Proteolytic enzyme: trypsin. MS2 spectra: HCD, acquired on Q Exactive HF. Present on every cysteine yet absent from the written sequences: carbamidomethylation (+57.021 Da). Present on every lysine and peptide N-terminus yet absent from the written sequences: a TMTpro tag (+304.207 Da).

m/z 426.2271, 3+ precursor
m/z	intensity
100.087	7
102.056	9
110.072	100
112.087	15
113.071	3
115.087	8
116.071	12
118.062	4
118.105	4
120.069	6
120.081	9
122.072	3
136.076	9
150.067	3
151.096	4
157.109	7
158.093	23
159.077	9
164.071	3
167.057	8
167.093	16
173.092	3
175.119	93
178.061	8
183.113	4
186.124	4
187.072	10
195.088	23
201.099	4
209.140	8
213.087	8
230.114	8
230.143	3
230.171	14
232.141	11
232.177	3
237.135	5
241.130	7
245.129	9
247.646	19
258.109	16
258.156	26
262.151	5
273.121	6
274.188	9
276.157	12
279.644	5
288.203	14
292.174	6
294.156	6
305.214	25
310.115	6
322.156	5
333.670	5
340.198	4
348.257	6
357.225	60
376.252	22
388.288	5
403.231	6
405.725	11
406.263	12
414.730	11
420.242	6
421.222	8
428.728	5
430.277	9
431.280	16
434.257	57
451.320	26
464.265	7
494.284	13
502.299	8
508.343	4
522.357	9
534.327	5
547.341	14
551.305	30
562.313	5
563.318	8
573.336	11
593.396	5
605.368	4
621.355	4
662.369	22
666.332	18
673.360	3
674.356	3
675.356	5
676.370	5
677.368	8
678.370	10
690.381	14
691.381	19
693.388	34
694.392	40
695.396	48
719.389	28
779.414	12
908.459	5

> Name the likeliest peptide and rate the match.
ELDGHVM[Oxidation]R (prob. 99%)

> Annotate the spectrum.
imm E 102.056 | imm H 110.072 | imm R-NH3 112.087 | y1-H2O 157.109 | y1-NH3 158.093 | y1 175.119 | y4-CH4SO++ 247.646 | y2-CH4SO 258.156 | y4++ 279.644 | int GHV 294.156 | cleaved tag 305.214 | int DGH 310.115 | y2 322.156 | y3-CH4SO 357.225 | a1 406.263 | y3 421.222 | b5++ 428.728 | b1 434.257 | y4-CH4SO 494.284 | b2 547.341 | y5-CH4SO 551.305 | b3 662.369 | y6-CH4SO 666.332 | b4 719.389 | y7-CH4SO 779.414

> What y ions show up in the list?
y1, y2, y3 and y4.

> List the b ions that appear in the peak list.
b1, b2, b3, b4 and b5.

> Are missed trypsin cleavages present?
None were missed.